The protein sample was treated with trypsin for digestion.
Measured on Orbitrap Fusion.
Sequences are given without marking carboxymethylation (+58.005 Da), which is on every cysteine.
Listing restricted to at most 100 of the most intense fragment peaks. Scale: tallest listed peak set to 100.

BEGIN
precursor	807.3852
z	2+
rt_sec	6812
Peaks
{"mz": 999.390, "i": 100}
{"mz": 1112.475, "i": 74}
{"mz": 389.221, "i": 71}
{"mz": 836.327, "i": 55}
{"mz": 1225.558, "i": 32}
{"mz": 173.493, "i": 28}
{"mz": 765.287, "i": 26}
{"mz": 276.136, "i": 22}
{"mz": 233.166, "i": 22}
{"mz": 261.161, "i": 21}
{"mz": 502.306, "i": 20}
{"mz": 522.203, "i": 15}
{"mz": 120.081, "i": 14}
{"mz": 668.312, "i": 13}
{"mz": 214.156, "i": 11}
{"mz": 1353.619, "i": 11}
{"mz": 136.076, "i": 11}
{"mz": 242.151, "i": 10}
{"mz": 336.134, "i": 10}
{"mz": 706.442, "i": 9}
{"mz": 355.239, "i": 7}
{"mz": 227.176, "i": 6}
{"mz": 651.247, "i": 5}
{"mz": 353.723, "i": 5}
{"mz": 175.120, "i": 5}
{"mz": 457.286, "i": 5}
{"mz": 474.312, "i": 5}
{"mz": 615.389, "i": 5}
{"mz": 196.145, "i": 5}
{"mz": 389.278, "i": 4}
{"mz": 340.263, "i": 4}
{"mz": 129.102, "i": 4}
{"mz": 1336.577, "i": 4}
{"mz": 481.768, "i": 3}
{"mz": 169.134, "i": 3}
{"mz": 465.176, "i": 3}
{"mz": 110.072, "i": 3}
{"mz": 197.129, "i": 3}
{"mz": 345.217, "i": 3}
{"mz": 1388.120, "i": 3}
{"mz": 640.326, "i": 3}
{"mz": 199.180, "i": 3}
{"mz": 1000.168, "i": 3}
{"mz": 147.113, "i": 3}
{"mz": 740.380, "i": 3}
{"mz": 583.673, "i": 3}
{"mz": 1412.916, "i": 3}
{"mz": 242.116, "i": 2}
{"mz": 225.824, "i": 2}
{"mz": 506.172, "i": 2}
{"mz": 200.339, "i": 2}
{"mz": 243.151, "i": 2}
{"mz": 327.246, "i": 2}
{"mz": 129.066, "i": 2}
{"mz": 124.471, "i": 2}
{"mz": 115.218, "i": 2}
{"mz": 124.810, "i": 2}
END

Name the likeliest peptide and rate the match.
{"IFQILYANEGECR": 0.99}

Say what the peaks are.
175.120 y1+, 336.134 y2+, 465.176 y3+, 522.203 y4+, 651.247 y5+, 765.287 y6+, 836.327 y7+, 999.390 y8+, 1112.475 y9+, 1225.558 y10+, 1353.619 y11+, 261.161 b2+, 389.221 b3+, 502.306 b4+, 615.389 b5+, 668.312 y11-H2O++, 243.151 b2-H2O+, 233.166 a2+, 474.312 a4+, 199.180 internal IL-CO, 214.156 internal QI-CO, 227.176 internal IL, 242.151 internal QI, 276.136 internal FQ, 355.239 internal QIL, 120.081 immonium F, 136.076 immonium Y

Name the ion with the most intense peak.
m/z 999.390, ion y8+, the last 8 residues (YANEGECR), charge 1+.